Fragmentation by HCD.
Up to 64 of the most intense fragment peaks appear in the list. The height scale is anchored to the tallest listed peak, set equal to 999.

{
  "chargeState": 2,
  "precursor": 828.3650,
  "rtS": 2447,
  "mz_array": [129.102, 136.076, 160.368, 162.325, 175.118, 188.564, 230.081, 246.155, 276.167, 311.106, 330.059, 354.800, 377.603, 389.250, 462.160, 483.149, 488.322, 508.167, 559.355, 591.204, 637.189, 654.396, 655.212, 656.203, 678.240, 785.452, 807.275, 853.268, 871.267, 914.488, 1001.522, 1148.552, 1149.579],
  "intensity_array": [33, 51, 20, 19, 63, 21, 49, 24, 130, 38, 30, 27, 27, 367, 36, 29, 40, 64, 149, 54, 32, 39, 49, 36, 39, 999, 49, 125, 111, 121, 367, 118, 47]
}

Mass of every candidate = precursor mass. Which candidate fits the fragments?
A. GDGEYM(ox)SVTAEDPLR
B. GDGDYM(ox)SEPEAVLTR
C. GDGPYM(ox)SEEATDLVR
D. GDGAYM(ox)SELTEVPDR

Option: B; peptide: GDGDYM(ox)SEPEAVLTR.

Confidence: very high
What each peak is:
- imm Y, 136.076
- y1, 175.118
- b3, 230.081
- y2, 276.167
- internal YM(ox), 311.106
- y3, 389.250
- y4, 488.322
- b5, 508.167
- y5, 559.355
- b6-CH4SO, 591.204
- b6-H2O, 637.189
- b6, 655.212
- b7-CH4SO, 678.240
- y7, 785.452
- b8-CH4SO, 807.275
- b8-H2O, 853.268
- b8, 871.267
- y8, 914.488
- y9, 1001.522
- y10, 1148.552